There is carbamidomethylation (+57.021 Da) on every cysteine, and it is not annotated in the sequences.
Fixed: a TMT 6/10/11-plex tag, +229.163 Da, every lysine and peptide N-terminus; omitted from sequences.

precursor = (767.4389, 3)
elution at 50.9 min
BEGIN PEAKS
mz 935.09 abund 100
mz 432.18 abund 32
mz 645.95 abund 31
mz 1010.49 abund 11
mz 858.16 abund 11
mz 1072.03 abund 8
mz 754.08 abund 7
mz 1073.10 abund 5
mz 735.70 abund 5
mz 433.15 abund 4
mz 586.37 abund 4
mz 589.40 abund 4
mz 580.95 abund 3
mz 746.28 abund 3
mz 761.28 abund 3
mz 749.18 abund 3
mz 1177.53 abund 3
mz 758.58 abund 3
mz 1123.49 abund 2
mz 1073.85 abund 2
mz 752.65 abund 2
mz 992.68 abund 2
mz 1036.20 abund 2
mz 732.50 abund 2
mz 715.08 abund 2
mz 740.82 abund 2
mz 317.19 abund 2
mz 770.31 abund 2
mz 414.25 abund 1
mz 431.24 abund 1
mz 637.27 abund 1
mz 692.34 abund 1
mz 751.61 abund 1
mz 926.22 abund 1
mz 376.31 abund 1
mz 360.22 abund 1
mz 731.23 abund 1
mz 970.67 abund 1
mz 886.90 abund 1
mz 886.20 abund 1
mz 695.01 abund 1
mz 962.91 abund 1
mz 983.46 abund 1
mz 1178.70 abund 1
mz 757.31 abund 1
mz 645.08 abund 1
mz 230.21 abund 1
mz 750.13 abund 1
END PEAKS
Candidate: SDPGPPTEIPGPRPSPLK
Probability correct: 99%
Alternatives: none
Modifications: only the fixed ones | Chemical formula: C98[13C]8H172N24[15N]2O30 | Monoisotopic mass: 2299.2942 Da | Mass error: +0.3 ppm | Intensity explained: 70% | Bonds covered: 4 of 17 | Stretches of unproven order: P3-E8, P10-K18
Peak labels: 589.40 y9^2+, 645.95 y10^2+, 935.09 y16^2+, 992.68 y17^2+, 432.18 b2, 1010.49 b8, 1123.49 b9, 858.16 y14^2+ or b15^2+, 433.15 b2 isotope

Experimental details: Species: Mus musculus. The study asks how loss of sacsin, the protein mutated in the inherited cerebellar ataxia ARSACS, causes cellular deficits. Sacsin knockout and wild type human SH-SY5Y cells and mouse primary cortical neurons were profiled by proteome, phosphoproteome, kinome and surfaceome analyses. The single run here is a TMT-multiplexed primary neuron proteome search result that combines both genotypes. Protease for the digest: trypsin. Ions fragmented via CID. The fragment scans are low resolution (about ±0.5 m/z).